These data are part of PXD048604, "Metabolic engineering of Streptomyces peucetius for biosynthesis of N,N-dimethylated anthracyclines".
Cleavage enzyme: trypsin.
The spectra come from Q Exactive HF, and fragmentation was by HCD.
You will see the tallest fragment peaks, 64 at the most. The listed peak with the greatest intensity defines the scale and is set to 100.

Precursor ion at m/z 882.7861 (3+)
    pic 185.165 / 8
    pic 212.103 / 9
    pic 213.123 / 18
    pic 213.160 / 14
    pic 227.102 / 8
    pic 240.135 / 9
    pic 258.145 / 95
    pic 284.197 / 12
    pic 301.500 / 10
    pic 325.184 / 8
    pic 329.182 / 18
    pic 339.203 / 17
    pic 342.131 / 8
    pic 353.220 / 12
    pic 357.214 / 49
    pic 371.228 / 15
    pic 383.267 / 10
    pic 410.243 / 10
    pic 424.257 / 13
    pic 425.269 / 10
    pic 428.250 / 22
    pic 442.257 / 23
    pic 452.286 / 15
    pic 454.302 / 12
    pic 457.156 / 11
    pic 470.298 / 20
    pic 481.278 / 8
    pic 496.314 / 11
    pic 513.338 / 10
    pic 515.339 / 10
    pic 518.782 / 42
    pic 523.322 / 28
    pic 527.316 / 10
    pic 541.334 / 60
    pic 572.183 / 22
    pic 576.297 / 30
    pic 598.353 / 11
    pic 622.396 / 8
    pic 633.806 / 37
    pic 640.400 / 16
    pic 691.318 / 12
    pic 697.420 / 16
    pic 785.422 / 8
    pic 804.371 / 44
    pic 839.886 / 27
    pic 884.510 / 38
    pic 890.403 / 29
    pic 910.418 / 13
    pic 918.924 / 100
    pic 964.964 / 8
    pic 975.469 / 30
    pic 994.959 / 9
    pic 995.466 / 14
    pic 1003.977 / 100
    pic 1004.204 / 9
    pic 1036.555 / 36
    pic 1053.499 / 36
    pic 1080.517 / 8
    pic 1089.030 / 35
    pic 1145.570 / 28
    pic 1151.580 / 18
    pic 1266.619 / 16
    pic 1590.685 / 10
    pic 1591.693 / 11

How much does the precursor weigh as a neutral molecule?
Computed: 2645.336 Da. Method: (m/z − 1.00728) × 3.

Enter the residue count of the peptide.
26 residues long.

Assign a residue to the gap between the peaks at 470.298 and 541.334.
The residue mass of alanine (A) is 71.037, which matches the gap of 71.036.

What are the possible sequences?
SAVVLAVGLGTAPEDDDAYGTEALRR [firm, 99%]

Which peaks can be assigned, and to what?
185.17 internal-VL-CO | 213.16 internal-VL | 227.10 internal-PE | 240.14 b3-H2O | 258.15 b3 | 284.20 internal-VLA | 329.18 internal-GLGT | 339.20 b4-H2O | 342.13 internal-PED | 357.21 b4 | 383.27 internal-AVVL | 452.29 b5-H2O | 457.16 internal-PEDD | 470.30 b5 | 513.34 a6 | 515.34 y4 | 518.78 y9++ | 523.32 b6-H2O | 541.33 b6 | 572.18 internal-PEDDD | 576.30 y10++ | 622.40 b7-H2O | 633.81 y11++ | 640.40 b7 | 691.32 y12++ | 697.42 b8 | 785.42 y7-NH3 | 804.37 y14++ | 839.89 y15++ | 890.40 y16++ | 910.42 y17-NH3++ | 918.92 y17++ | 975.47 y18++ | 994.96 y19-H2O++ | 995.47 y19-NH3++ | 1003.98 y19++ | 1036.56 y9 | 1053.50 y20++ | 1080.52 y21-NH3++ | 1089.03 y21++ | 1145.57 y22++ | 1151.58 y10 | 1266.62 y11 | 1590.69 y14-NH3 | 1591.69 y14-NH3 isotope

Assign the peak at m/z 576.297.
The signal at m/z 576.297 is annotated y10++: the last 10 residues (DAYGTEALRR), charge 2+.

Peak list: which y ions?
y4, y9, y10, y11, y12, y14, y15, y16, y17, y18, y19, y20, y21 and y22.

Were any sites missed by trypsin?
The peptide has 1, after R25.